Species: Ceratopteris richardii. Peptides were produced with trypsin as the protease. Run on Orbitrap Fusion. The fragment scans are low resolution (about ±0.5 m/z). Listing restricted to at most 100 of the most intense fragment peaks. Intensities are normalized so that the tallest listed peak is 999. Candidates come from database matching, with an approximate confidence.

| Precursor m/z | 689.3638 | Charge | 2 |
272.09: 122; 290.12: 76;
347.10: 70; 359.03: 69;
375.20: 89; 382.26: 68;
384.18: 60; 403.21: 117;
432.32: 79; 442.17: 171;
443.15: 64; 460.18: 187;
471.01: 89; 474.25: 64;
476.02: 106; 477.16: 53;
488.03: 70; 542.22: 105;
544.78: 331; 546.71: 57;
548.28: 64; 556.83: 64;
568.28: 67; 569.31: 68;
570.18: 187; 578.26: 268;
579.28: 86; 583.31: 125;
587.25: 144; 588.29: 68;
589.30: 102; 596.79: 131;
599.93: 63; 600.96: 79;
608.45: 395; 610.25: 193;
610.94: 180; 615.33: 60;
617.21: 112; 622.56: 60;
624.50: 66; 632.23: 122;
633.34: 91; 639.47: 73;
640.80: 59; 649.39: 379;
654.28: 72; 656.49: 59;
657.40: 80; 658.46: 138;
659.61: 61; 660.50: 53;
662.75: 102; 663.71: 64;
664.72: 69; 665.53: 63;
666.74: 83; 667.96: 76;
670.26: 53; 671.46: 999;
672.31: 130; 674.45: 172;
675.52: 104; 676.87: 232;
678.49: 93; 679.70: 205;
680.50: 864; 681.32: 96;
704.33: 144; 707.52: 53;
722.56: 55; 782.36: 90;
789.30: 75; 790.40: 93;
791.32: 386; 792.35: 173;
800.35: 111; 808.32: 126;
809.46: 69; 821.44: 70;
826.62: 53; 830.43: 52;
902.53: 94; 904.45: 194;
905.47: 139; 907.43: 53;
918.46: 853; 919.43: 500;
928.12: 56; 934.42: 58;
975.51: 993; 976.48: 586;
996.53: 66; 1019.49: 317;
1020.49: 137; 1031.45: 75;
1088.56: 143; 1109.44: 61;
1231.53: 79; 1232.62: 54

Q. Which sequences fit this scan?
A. {"GTMLGPDQPVILH": "firm, 99%"}

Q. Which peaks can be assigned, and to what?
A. 382.26 = y3, 578.26 = y5, 821.44 = y7, 918.46 = y8, 975.51 = y9, 1088.56 = y10, 544.78 = y10^2+, 610.25 = y11^2+, 290.12 = b3, 403.21 = b4, 460.18 = b5, 800.35 = b8, 996.53 = b10, 1109.44 = b11, 272.09 = b3-18, 442.17 = b5-18, 654.28 = b7-18, 782.36 = b8-18, 375.20 = a4, 680.50 = precursor-18^2+, 579.28 = y5 isotope, 919.43 = y8 isotope, 976.48 = y9 isotope

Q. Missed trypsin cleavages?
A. No site was missed.

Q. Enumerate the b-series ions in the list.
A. b3, b4, b5, b8, b10 and b11.